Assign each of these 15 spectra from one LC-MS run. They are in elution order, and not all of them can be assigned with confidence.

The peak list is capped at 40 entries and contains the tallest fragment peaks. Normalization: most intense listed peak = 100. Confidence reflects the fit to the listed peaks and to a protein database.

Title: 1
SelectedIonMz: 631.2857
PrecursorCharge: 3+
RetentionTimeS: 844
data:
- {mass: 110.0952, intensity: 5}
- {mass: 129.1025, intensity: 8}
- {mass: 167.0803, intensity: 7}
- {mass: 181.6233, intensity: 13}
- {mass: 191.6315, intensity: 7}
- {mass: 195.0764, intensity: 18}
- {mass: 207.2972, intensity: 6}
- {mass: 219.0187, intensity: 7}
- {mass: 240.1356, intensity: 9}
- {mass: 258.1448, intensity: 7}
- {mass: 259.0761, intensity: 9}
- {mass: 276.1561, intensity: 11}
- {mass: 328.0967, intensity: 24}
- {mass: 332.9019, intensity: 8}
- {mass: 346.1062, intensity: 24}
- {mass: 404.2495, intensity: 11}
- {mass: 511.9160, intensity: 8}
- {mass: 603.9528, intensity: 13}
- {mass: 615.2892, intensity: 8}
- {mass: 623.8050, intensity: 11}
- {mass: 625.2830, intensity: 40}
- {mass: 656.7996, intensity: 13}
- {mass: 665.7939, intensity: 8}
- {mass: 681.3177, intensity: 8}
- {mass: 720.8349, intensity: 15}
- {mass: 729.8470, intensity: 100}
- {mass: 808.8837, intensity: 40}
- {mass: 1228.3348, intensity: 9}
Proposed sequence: QM[Oxidation]SAPDQEAERNDKEK
Est. probability: 90%
Precursor error: -1.3 ppm
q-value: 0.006
Precursor neutral mass: 1890.835 Da
Ions assigned: y1-18 at 129.1025, y2-18 at 258.1448, b2-17 at 259.0761, y2 at 276.1561, b3-17 at 346.1062, y3 at 404.2495, y10-17^2 at 615.2892, y10^2 at 623.8050, precursor-18^3 at 625.2830, y11^2 at 681.3177, y12-18^2 at 720.8349, y12^2 at 729.8470, y14^2 at 808.8837

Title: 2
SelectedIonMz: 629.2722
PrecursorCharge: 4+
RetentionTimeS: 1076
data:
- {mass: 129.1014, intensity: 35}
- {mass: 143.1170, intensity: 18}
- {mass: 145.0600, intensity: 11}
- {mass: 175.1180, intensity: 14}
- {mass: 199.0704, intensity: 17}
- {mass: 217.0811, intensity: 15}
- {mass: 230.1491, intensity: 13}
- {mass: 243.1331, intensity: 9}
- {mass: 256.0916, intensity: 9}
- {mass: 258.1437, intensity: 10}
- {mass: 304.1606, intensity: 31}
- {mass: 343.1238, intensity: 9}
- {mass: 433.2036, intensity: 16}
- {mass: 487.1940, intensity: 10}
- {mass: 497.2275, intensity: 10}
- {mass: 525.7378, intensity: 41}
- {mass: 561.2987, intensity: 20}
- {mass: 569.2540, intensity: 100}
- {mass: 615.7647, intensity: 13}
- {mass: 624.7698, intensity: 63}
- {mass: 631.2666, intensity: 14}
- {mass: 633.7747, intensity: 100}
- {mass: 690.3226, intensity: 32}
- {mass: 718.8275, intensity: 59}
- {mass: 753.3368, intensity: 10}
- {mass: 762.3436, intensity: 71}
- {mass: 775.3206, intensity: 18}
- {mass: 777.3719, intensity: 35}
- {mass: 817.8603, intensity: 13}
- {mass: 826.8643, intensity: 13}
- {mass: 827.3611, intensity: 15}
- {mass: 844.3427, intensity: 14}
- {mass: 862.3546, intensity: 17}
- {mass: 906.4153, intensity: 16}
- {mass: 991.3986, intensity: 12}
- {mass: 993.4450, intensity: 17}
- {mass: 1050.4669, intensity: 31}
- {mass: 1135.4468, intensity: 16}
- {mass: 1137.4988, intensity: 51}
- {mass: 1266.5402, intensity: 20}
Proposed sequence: TKDGNDSGSESGLESGSESEKEER
Est. probability: 98%
Precursor error: -1.6 ppm
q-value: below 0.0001
Precursor neutral mass: 2513.060 Da
Ions assigned: internal SG at 145.0600, y1 at 175.1180, internal SE-18 at 199.0704, internal SE at 217.0811, b2 at 230.1491, internal LE at 243.1331, internal EK at 258.1437, y2 at 304.1606, y3 at 433.2036, b10-18^2 at 487.1940, y8^2 at 497.2275, y9^2 at 525.7378, y4 at 561.2987, y10^2 at 569.2540, b13-18^2 at 615.7647, b13^2 at 624.7698, b6 at 631.2666, y11^2 at 633.7747, y12^2 at 690.3226, y13^2 at 718.8275, y14-18^2 at 753.3368, y14^2 at 762.3436, b8 at 775.3206, y6 at 777.3719, y15-18^2 at 817.8603, y15^2 at 826.8643, y15^2 isotope at 827.3611, b9-18 at 844.3427, b9 at 862.3546, y7 at 906.4153, b10 at 991.3986, y8 at 993.4450, y9 at 1050.4669, b12 at 1135.4468, y10 at 1137.4988, y11 at 1266.5402

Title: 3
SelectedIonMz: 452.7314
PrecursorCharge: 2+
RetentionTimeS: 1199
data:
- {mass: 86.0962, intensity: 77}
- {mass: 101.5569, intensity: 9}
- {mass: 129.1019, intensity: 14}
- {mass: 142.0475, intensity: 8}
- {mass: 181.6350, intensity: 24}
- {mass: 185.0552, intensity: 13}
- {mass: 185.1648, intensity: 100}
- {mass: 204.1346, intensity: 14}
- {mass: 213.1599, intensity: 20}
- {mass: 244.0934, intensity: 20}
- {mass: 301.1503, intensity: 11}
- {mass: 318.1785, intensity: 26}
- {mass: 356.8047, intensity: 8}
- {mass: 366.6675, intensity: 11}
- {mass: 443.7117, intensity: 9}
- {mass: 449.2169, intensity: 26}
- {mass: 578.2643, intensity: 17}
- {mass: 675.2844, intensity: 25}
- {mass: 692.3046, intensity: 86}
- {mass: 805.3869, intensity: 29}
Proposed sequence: VLNEMNGK
Est. probability: 99%
Precursor error: -0.2 ppm
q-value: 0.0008
Precursor neutral mass: 903.448 Da
Ions assigned: Imm-L/I at 86.0962, y1-18 at 129.1019, a2 at 185.1648, y2 at 204.1346, b2 at 213.1599, internal NE at 244.0934, y3-17 at 301.1503, y3 at 318.1785, y4 at 449.2169, y5 at 578.2643, y6-17 at 675.2844, y6 at 692.3046, y7 at 805.3869

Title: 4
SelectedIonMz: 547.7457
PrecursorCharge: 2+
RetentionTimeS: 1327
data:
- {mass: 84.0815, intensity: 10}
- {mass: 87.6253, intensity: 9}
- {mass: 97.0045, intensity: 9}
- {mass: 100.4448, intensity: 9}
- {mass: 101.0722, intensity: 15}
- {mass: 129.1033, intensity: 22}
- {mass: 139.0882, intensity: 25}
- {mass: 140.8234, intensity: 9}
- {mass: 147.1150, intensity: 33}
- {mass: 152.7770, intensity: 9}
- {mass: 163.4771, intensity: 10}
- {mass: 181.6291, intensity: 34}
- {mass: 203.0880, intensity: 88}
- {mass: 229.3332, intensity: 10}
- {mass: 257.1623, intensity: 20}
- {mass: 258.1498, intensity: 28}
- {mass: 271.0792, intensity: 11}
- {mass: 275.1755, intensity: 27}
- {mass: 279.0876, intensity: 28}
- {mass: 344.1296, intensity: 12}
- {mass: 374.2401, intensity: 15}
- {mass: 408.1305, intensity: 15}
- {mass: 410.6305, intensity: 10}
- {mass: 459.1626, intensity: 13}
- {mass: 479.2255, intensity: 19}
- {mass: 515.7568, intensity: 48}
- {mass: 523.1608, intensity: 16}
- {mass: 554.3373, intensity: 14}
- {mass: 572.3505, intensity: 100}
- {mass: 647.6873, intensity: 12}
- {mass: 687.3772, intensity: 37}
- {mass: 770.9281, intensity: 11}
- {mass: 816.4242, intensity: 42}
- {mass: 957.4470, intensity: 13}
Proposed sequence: M[Oxidation]MEDPTVQK
Est. probability: 75%
Also possible: MM[Oxidation]EDPTVQK, probability 25%
The fragments leave the site open.
Precursor neutral mass: 1093.477 Da
Ions assigned for the first candidate: Imm-K-17 at 84.0815, Imm-Q at 101.0722, y1-18 at 129.1033, y1 at 147.1150, y2-18 at 257.1623, y2-17 at 258.1498, y2 at 275.1755, b2 at 279.0876, b3 at 408.1305, b4-64 at 459.1626, precursor-64^2 at 515.7568, b4 at 523.1608, y5-18 at 554.3373, y5 at 572.3505, y6 at 687.3772, y7 at 816.4242

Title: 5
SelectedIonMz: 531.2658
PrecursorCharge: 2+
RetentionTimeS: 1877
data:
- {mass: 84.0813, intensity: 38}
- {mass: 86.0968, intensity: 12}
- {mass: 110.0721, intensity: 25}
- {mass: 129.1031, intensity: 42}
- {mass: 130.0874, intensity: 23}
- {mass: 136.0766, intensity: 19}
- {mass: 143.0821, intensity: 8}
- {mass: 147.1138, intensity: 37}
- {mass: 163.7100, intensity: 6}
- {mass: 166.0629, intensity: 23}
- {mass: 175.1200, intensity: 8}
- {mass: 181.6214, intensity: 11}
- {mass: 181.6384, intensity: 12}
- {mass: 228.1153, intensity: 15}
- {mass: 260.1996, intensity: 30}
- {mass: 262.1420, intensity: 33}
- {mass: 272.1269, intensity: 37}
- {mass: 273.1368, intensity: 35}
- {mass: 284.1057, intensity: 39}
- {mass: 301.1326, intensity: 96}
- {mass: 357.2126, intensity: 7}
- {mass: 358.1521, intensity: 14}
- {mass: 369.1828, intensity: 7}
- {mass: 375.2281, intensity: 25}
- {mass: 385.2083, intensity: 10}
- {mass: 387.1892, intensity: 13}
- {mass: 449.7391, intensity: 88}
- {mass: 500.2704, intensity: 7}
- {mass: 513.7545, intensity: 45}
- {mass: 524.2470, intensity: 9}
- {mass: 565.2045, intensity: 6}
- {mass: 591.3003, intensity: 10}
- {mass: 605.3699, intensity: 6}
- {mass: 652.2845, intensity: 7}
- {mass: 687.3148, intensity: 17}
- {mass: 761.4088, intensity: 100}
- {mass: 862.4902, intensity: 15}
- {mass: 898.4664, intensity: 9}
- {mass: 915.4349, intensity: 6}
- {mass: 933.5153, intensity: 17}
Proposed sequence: YHGLTDIDK
Est. probability: 99%
Precursor error: -1.8 ppm
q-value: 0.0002
Precursor neutral mass: 1060.517 Da
Ions assigned: Imm-K-17 at 84.0813, Imm-L/I at 86.0968, Imm-H at 110.0721, y1-18 at 129.1031, y1-17 at 130.0874, Imm-Y at 136.0766, y1 at 147.1138, y2 at 262.1420, a2 at 273.1368, b2 at 301.1326, y3-18 at 357.2126, b3 at 358.1521, y3 at 375.2281, internal GLTD at 387.1892, y8^2 at 449.7391, y5 at 591.3003, b6 at 687.3148, y7 at 761.4088, y8 at 898.4664, b8 at 915.4349

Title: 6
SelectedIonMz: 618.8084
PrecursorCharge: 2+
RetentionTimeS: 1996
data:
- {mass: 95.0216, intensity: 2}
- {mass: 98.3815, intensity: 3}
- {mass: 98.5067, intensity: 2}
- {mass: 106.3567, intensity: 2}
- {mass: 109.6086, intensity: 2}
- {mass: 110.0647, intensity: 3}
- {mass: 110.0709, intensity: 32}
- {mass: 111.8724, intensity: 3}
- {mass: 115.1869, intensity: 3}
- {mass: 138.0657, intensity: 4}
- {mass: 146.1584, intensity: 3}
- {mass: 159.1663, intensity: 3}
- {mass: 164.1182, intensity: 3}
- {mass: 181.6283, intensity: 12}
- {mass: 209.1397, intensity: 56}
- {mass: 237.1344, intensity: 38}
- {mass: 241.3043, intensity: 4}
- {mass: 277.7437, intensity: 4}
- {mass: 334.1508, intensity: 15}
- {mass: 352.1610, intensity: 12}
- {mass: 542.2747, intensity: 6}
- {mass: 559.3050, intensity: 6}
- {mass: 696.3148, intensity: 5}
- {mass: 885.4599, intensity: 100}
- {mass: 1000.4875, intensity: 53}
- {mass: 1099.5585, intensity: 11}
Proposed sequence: HVDPTQPTWR
Est. probability: 90%
Precursor error: -2.0 ppm
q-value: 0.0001
Precursor neutral mass: 1235.602 Da
Ions assigned: Imm-H at 110.0709, a2 at 209.1397, b2 at 237.1344, b3-18 at 334.1508, b3 at 352.1610, y4-17 at 542.2747, y4 at 559.3050, y7 at 885.4599, y8 at 1000.4875, y9 at 1099.5585

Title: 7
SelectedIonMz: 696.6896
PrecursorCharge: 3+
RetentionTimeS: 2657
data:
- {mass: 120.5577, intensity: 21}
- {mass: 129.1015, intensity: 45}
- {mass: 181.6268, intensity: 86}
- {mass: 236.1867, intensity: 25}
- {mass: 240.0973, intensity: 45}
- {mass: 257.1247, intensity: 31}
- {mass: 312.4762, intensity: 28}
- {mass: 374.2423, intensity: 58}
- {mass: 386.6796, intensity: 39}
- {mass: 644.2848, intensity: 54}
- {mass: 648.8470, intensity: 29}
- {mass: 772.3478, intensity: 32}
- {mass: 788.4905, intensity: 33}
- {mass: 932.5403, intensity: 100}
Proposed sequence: KQEEEQQQQGSSTLINLK
Est. probability: 90%
Precursor error: -1.2 ppm
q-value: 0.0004
Precursor neutral mass: 2087.047 Da
Ions assigned: y1-18 at 129.1015, internal QQ at 257.1247, y3 at 374.2423, b6^2 at 386.6796, b5 at 644.2848, b6 at 772.3478, y7 at 788.4905, y9 at 932.5403

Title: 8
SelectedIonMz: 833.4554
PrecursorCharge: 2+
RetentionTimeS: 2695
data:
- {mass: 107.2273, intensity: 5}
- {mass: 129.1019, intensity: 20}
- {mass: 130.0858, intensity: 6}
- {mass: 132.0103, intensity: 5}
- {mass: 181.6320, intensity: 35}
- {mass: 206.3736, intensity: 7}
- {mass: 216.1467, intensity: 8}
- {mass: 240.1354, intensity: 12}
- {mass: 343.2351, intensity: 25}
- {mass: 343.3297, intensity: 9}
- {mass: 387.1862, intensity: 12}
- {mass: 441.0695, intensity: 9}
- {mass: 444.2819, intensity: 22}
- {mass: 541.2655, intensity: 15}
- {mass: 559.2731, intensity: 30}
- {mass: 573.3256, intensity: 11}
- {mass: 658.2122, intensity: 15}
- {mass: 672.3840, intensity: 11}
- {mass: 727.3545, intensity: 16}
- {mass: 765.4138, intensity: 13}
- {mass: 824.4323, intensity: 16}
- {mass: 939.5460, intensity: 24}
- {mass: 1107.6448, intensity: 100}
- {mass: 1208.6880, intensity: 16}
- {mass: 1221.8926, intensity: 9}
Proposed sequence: KEEATPAPAVVETPVK
Est. probability: 99%
Precursor error: -1.4 ppm
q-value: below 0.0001
Precursor neutral mass: 1664.896 Da
Ions assigned: y1-18 at 129.1019, y1-17 at 130.0858, b2-18 at 240.1354, y3 at 343.2351, b3 at 387.1862, y4 at 444.2819, b5-18 at 541.2655, b5 at 559.2731, y5 at 573.3256, y6 at 672.3840, b7 at 727.3545, y9 at 939.5460, y11 at 1107.6448, y12 at 1208.6880

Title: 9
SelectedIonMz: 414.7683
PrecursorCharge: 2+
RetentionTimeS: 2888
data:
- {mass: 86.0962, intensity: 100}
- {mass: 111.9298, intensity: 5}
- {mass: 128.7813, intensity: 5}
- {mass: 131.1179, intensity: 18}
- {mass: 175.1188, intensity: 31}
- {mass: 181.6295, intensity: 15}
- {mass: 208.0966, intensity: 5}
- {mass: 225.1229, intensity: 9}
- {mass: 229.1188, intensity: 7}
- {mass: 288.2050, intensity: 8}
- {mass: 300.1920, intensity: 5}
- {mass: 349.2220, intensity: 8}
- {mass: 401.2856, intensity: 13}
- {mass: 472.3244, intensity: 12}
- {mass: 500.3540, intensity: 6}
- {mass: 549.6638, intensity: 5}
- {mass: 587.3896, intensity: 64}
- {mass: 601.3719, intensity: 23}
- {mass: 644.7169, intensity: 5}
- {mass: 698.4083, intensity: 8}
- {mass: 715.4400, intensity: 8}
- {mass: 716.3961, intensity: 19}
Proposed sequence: LQSVLLR
Est. probability: 99%
Precursor error: -1.0 ppm
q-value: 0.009
Precursor neutral mass: 827.522 Da
Ions assigned: Imm-L/I at 86.0962, y1 at 175.1188, b2-17 at 225.1229, y2 at 288.2050, internal SVL at 300.1920, y6-18^2 at 349.2220, y3 at 401.2856, y4 at 500.3540, y5 at 587.3896, y6-17 at 698.4083, y6 at 715.4400

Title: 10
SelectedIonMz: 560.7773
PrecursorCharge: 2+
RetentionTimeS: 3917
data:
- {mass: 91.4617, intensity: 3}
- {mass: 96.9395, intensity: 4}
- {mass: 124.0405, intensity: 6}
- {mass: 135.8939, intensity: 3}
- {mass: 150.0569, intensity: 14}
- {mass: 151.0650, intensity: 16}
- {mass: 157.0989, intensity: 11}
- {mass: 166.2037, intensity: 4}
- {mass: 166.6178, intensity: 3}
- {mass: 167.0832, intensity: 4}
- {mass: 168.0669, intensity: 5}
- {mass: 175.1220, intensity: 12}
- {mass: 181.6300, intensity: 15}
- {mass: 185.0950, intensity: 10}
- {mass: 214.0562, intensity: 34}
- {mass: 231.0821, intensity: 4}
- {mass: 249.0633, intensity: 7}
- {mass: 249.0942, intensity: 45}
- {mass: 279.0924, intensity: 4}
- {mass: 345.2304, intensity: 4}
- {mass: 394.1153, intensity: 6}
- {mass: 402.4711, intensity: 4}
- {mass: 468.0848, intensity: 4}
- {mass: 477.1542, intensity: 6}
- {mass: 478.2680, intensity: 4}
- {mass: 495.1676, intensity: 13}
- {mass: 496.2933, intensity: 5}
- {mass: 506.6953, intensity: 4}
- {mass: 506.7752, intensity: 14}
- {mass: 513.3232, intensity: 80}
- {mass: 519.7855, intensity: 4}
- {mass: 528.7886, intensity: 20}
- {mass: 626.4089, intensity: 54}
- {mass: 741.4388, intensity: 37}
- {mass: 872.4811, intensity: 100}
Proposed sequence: TM[Oxidation]MDLPAGLR
Est. probability: 99%
Precursor error: -1.4 ppm
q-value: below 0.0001
Precursor neutral mass: 1119.540 Da
Ions assigned: y1 at 175.1220, b2-64 at 185.0950, b2-18 at 231.0821, b2 at 249.0942, y3 at 345.2304, internal M[Oxidation]MD at 394.1153, b4-18 at 477.1542, b4 at 495.1676, y5-17 at 496.2933, y5 at 513.3232, precursor-64^2 at 528.7886, y6 at 626.4089, y7 at 741.4388, y8 at 872.4811

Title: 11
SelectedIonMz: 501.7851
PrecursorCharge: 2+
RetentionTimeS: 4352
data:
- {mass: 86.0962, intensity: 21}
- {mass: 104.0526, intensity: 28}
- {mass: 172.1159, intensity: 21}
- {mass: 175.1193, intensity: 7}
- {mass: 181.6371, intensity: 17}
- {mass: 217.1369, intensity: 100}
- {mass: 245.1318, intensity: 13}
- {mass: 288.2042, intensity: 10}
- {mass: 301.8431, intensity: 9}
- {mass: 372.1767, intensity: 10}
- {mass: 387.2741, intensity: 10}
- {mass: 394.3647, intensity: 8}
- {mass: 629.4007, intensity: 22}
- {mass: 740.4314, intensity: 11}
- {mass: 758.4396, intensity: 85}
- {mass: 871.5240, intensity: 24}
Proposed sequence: MLEEIVIR
Est. probability: 99%
Precursor error: -2.3 ppm
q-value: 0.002
Precursor neutral mass: 1001.556 Da
Ions assigned: Imm-L/I at 86.0962, Imm-M at 104.0526, y1 at 175.1193, a2 at 217.1369, b2 at 245.1318, y2 at 288.2042, internal LEE at 372.1767, y3 at 387.2741, y5 at 629.4007, y6-18 at 740.4314, y6 at 758.4396, y7 at 871.5240

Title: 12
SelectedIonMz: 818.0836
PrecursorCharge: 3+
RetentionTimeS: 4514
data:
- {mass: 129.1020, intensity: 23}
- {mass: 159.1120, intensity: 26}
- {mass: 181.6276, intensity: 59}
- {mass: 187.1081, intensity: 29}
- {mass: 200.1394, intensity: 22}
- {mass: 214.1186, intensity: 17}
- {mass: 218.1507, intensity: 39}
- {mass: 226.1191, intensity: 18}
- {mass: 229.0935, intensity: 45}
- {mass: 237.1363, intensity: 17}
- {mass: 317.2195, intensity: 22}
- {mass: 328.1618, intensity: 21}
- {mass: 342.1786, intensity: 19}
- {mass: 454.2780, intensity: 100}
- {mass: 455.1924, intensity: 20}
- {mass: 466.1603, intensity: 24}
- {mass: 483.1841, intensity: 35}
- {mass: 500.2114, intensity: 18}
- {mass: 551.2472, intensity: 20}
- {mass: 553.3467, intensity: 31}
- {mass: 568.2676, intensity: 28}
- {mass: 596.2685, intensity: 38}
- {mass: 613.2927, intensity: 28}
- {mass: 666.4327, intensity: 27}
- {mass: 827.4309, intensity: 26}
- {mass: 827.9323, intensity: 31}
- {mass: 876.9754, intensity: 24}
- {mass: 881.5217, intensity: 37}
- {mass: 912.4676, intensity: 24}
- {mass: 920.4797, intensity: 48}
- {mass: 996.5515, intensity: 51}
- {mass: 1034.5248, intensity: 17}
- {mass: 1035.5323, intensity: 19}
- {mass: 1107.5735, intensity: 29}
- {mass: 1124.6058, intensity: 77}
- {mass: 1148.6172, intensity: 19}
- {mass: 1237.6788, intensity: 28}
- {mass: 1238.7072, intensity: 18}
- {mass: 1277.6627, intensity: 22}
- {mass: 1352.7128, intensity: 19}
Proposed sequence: GDVNNISVGSGTNIQDNTLVHVAK
Est. probability: 99%
Precursor error: -2.6 ppm
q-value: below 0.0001
Source protein: Gamma carbonic anhydrase 2, mitochondrial (GAMMACA2, Q9C6B3)
Taxon: Arabidopsis thaliana
Precursor neutral mass: 2451.229 Da
Ions assigned: y1-18 at 129.1020, y3^2 at 159.1120, internal SV at 187.1081, y2-18 at 200.1394, internal VN at 214.1186, y2 at 218.1507, internal NN at 229.0935, internal VH at 237.1363, y3 at 317.2195, internal VNN at 328.1618, internal NNI at 342.1786, y4 at 454.2780, b5-17 at 483.1841, b5 at 500.2114, y5 at 553.3467, b6-17 at 596.2685, b6 at 613.2927, y6 at 666.4327, y16^2 at 827.4309, y16^2 isotope at 827.9323, y17^2 at 876.9754, y8 at 881.5217, y18^2 at 920.4797, y9 at 996.5515, y10-17 at 1107.5735, y10 at 1124.6058, y11 at 1237.6788

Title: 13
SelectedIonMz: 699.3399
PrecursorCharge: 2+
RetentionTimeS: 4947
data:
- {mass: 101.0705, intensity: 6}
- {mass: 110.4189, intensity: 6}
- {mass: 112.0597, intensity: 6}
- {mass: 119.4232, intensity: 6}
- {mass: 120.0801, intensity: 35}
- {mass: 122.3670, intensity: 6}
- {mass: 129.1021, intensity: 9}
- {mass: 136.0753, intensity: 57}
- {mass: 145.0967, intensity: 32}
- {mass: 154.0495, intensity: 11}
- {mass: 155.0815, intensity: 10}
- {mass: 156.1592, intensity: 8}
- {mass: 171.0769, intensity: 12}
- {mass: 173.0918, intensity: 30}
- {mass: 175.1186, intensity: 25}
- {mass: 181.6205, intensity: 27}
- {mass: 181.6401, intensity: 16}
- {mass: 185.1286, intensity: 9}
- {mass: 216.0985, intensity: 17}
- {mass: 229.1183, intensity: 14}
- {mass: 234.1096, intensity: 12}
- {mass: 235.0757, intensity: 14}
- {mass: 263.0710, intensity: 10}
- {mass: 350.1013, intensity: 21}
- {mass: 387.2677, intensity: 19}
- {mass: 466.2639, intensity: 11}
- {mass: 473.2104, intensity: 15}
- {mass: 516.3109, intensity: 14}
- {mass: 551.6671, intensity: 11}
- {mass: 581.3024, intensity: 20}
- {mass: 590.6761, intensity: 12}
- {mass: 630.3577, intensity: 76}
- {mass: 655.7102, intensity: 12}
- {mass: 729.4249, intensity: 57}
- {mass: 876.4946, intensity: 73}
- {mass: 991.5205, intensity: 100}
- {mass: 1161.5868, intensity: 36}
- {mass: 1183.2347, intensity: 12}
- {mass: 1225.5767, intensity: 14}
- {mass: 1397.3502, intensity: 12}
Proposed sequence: TASM[Oxidation]DFVNELVR
Est. probability: 99%
Precursor error: -0.3 ppm
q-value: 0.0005
Precursor neutral mass: 1396.665 Da
Ions assigned: Imm-F at 120.0801, a2 at 145.0967, b2-18 at 155.0815, b2 at 173.0918, y1 at 175.1186, internal SM[Oxidation] at 235.0757, internal M[Oxidation]D at 263.0710, internal SM[Oxidation]D at 350.1013, y3 at 387.2677, y4 at 516.3109, y5 at 630.3577, y6 at 729.4249, y7 at 876.4946, y8 at 991.5205, y10-64 at 1161.5868, y10 at 1225.5767

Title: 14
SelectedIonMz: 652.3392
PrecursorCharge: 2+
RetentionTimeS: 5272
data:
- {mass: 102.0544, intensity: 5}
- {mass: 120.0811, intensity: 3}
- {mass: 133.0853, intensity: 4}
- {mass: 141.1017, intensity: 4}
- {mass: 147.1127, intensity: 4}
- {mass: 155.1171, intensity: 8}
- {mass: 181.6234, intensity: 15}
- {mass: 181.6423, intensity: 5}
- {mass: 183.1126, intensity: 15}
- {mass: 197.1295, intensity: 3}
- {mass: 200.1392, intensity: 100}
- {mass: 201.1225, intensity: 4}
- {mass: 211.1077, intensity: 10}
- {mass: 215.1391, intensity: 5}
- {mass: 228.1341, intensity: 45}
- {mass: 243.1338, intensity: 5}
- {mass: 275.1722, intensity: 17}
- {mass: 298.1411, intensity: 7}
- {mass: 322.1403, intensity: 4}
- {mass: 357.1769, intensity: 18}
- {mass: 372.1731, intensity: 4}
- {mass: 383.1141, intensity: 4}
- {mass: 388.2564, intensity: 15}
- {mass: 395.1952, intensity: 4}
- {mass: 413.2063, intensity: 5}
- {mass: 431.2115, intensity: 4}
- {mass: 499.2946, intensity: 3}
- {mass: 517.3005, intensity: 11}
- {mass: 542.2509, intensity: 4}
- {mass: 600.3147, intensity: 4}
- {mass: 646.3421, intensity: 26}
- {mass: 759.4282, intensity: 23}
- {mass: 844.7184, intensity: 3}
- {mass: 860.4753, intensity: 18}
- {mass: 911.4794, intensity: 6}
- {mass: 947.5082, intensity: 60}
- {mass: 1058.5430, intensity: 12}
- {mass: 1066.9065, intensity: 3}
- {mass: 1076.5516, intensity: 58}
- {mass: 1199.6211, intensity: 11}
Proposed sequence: NLESTIEELGAK
Est. probability: 99%
Precursor error: -2.2 ppm
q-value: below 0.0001
Precursor neutral mass: 1302.664 Da
Ions assigned: Imm-E at 102.0544, y1 at 147.1127, internal TI-18 at 197.1295, a2 at 200.1392, y2-17 at 201.1225, b2-17 at 211.1077, internal TI at 215.1391, b2 at 228.1341, internal LE at 243.1338, y3 at 275.1722, b3 at 357.1769, y4 at 388.2564, internal LEST at 431.2115, y5 at 517.3005, y6 at 646.3421, y7 at 759.4282, y8 at 860.4753, y9 at 947.5082, y10-18 at 1058.5430, y10 at 1076.5516

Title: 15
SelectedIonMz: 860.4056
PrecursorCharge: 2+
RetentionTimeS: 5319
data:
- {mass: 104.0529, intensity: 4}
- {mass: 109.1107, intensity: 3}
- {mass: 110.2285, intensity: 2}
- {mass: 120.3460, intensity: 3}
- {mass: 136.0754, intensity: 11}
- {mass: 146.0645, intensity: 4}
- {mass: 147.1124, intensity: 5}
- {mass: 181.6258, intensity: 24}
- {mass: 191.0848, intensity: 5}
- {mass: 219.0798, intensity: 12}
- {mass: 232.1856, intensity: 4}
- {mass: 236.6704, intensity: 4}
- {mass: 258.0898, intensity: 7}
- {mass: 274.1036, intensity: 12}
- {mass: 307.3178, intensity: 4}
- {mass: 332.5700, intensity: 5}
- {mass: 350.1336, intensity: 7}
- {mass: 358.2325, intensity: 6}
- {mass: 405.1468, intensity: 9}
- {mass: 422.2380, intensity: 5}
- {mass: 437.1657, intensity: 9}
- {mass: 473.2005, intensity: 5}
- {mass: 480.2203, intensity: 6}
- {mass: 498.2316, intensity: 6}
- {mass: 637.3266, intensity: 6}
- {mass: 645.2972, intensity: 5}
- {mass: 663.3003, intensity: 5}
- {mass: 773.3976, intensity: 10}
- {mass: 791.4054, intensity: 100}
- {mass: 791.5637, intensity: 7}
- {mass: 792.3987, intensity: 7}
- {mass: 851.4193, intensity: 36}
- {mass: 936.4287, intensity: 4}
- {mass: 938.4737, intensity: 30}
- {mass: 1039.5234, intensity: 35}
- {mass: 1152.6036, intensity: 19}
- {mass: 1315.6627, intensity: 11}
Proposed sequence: MSGEYLTFPGGGTQFK
Est. probability: 99%
Precursor error: -0.4 ppm
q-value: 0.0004
Precursor neutral mass: 1718.797 Da
Ions assigned: Imm-M at 104.0529, Imm-Y at 136.0754, y1 at 147.1124, a2 at 191.0848, b2 at 219.0798, b3-18 at 258.0898, internal SGE at 274.1036, internal GEY at 350.1336, b4 at 405.1468, y3 at 422.2380, internal SGEY at 437.1657, internal PGGGTQ at 498.2316, y6 at 637.3266, y8-18 at 773.3976, y8 at 791.4054, y9 at 938.4737, y10 at 1039.5234, y11 at 1152.6036, y12 at 1315.6627

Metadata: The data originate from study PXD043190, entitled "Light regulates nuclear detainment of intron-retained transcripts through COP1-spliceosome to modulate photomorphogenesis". Sample origin: Arabidopsis thaliana. Sample conditions: genotype: DCS1 overexpression (YFP tag); treatment: immunoprecipitation bait DCS1 (YFP tag). The digestion used trypsin. MS2 spectra: HCD, acquired on Orbitrap Fusion.